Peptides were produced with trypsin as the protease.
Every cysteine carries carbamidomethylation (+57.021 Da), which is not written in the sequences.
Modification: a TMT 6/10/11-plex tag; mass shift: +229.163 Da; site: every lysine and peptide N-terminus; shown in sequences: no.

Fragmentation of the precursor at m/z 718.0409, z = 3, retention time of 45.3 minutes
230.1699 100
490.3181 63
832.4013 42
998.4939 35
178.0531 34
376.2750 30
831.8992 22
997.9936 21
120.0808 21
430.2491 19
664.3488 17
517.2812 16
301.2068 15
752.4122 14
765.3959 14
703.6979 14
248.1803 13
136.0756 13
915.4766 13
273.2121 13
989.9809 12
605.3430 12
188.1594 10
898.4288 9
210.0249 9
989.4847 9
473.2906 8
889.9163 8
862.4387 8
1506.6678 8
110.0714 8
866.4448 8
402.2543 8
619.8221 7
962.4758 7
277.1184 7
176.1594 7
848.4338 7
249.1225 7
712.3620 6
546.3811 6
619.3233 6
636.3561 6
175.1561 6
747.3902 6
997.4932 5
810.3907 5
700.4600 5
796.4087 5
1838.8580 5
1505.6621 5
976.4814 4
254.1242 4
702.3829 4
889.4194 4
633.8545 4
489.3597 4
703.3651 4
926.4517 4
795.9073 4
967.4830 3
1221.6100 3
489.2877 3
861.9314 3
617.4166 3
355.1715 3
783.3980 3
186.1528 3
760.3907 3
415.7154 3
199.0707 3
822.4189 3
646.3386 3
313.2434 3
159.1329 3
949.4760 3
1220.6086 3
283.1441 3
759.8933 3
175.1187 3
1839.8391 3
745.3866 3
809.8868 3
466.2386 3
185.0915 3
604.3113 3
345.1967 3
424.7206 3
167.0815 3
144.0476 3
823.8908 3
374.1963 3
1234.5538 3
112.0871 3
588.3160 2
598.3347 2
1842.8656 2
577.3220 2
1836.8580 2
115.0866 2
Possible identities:
1. AESFTTTNRYFDNK 99%
Modified residues: only the fixed ones
Theoretical neutral mass: 2151.1002 Da
Mass error: +0.3 ppm
Matched intensity: 57%
Bond coverage: 12 of 13
Precursor neutral mass: 2151.101 Da
Ion assignments: 112.0871: imm(R-NH3), 120.0808: imm(F), 136.0756: imm(Y), 230.1699: cleaved tag, 273.2121: a1, 301.2068: b1, 376.2750: y1, 402.2543: a2, 430.2491: b2, 473.2906: y2-NH3, 489.2877: a3, 490.3181: y2, 517.2812: b3, 588.3160: y3-NH3, 605.3430: y3, 619.3233: b9++, 619.8221: b9++ M+1, 636.3561: a4, 646.3386: b4-H2O, 664.3488: b4, 712.3620: precursor-NH3+++, 747.3902: b5-H2O, 752.4122: y4, 765.3959: b5, 831.8992: b12++, 832.4013: b12++ M+1, 848.4338: b6-H2O, 861.9314: y12++, 866.4448: b6, 915.4766: y5, 926.4517: y13++, 949.4760: b7-H2O, 967.4830: b7, 1220.6086: b9-NH3, 1221.6100: b9-NH3 M+1